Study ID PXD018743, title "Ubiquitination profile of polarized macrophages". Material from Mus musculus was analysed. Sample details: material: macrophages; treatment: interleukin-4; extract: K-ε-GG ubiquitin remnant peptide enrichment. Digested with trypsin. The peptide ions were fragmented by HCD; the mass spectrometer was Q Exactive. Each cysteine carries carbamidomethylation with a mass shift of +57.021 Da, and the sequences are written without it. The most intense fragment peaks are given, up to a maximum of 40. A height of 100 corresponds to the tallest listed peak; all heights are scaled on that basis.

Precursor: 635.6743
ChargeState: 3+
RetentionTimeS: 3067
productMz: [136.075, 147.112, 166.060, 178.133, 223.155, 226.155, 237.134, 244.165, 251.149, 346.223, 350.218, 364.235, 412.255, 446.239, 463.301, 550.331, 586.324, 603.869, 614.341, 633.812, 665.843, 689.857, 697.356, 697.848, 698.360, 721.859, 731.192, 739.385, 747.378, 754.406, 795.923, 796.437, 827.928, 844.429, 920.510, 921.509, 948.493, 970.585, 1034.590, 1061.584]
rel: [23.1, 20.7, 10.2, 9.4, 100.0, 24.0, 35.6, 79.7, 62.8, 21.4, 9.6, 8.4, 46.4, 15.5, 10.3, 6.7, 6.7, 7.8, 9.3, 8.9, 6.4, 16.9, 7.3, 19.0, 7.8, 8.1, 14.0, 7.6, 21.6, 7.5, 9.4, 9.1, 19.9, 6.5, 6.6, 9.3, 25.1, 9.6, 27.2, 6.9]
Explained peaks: 147.112 y1; 244.165 y2; 412.255 y4; 754.406 y7; 446.239 y8++; 948.493 y9; 1061.584 y10; 721.859 y13++; 827.928 y15++; 251.149 b2; 364.235 b3; 463.301 b4; 844.429 b7; 633.812 b11++; 697.848 b12++; 747.378 b13++; 795.923 b14++; 226.155 y2-H2O; 689.857 y13-CH4SO++; 346.223 b3-H2O; 223.155 a2; 614.341 precursor-CH4SO+++
What it could be: {"HILVM[Oxidation]SFIGHDQVPAPK": "99%"}
Modified residues: oxidation on M5
Formula: C87H137N23O23S
Theoretical neutral mass: 1903.9978 Da
Mass error: +1.7 ppm
Bonds covered: 13 of 16
Source protein: Serine/threonine-protein kinase RIO3 (Riok3, Q9DBU3)
Protein's organism: Mus musculus
Measured neutral mass: 1904.001 Da
Order not fixed by the main ion series: H1-I2, M5-F7